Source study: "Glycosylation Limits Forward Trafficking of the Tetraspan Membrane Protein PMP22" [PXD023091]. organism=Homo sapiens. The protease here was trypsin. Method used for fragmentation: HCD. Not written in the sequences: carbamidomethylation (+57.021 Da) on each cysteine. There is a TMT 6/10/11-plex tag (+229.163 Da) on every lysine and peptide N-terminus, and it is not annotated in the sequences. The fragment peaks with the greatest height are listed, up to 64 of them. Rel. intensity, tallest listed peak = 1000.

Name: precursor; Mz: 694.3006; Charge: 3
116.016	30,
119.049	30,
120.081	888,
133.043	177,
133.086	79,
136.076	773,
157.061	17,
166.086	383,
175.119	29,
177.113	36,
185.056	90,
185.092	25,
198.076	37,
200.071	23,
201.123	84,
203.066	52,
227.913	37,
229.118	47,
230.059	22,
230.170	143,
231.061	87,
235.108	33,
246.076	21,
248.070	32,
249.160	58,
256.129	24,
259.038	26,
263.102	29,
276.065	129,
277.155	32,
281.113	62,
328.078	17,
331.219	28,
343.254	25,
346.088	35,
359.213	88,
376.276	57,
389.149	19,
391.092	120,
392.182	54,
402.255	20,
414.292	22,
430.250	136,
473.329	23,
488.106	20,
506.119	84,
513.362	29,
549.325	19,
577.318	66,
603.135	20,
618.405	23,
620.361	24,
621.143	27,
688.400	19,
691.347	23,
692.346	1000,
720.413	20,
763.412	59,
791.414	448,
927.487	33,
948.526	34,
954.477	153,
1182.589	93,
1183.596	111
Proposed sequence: EAFDVYLDICDDDDF
Certainty: 99%
Formula: C89[13C]4H130N17[15N]O34S
Monoisotopic mass: 2079.8822 Da
Explained intensity: 84%
Backbone bonds with an ion: 9 of 14
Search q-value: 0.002
Species: Homo sapiens
Residues whose order the peaks leave open: L7-D8, I9-D13
Peak identities:
116.016	30 "none",
119.049	30 "none",
120.081	888 "imm(F)",
133.043	177 "imm(C(cam))",
133.086	79 "none",
136.076	773 "imm(Y)",
157.061	17 "none",
166.086	383 "y1",
175.119	29 "none",
177.113	36 "none",
185.056	90 "none",
185.092	25 "none",
198.076	37 "none",
200.071	23 "none",
201.123	84 "LD-CO internal",
203.066	52 "DD-CO internal",
227.913	37 "none",
229.118	47 "LD internal",
230.059	22 "none",
230.170	143 "intact tag",
231.061	87 "DD internal",
235.108	33 "none",
246.076	21 "none",
248.070	32 "CD-CO internal",
249.160	58 "YL-CO internal",
256.129	24 "none",
259.038	26 "none",
263.102	29 "y2-H2O",
276.065	129 "CD internal",
277.155	32 "YL internal",
281.113	62 "y2",
328.078	17 "none",
331.219	28 "a1",
343.254	25 "none",
346.088	35 "DDD internal",
359.213	88 "b1",
376.276	57 "none",
389.149	19 "DIC internal",
391.092	120 "CDD internal",
392.182	54 "YLD internal",
402.255	20 "a2",
414.292	22 "none",
430.250	136 "b2",
473.329	23 "none",
488.106	20 "none",
506.119	84 "CDDD internal",
513.362	29 "none",
549.325	19 "a3",
577.318	66 "b3",
603.135	20 "none",
618.405	23 "none",
620.361	24 "none",
621.143	27 "none",
688.400	19 "none",
691.347	23 "none",
692.346	1000 "b4",
720.413	20 "none",
763.412	59 "none",
791.414	448 "b5",
927.487	33 "none",
948.526	34 "none",
954.477	153 "b6",
1182.589	93 "b8",
1183.596	111 "b8 isotope"